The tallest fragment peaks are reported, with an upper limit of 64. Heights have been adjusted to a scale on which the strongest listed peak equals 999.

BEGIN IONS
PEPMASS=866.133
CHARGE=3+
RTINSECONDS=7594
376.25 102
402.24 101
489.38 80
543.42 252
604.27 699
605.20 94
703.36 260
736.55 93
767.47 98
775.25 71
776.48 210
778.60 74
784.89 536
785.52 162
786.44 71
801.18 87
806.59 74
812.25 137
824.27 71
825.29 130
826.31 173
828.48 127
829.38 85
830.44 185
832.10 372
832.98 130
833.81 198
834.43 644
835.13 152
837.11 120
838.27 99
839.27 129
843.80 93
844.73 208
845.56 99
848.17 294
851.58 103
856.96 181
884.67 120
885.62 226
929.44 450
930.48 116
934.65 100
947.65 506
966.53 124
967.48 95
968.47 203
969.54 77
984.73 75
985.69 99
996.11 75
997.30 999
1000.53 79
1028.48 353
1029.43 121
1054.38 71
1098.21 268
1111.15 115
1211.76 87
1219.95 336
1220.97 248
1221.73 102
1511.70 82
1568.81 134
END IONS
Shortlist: {"(tmt)-GDSDVPEVPPSSDRTPEILK(tmt)": "very high"}
Modifications: a TMT 6/10/11-plex tag on the N-terminus and a TMT 6/10/11-plex tag on K20 | Calculated monoisotopic mass: 2595.3798 Da | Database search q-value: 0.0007 | Source protein: Phosphatidate cytidylyltransferase 1 (Cds1, P98191) | Position in protein: 54-73 | Organism: Mus musculus | Measured neutral mass: 2595.377 Da
Annotation: y1 = 376.25, y2 = 489.38, y5 = 828.48, y7^2 = 543.42, y11^2 = 736.55, y12 = 1568.81, y12^2 = 784.89, y15^2 = 947.65, y16^2 = 997.30, y18^2 = 1098.21, b2 = 402.24, b4 = 604.27, b5 = 703.36, b7 = 929.44, b8 = 1028.48, b13 = 1511.70, b19^2 = 1111.15, a8 = 1000.53, y13^2 or b14^2 = 834.43, b4 M+1 = 605.20, y5 M+1 = 829.38, b7 M+1 = 930.48, b8 M+1 = 1029.43

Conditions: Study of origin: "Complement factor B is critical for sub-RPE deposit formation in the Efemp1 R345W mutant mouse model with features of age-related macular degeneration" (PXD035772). Sample source (organism): Mus musculus. Cleaved with trypsin. These are CID spectra acquired on Orbitrap Fusion Lumos. Fragments were measured at unit resolution, so match them within 0.5 m/z.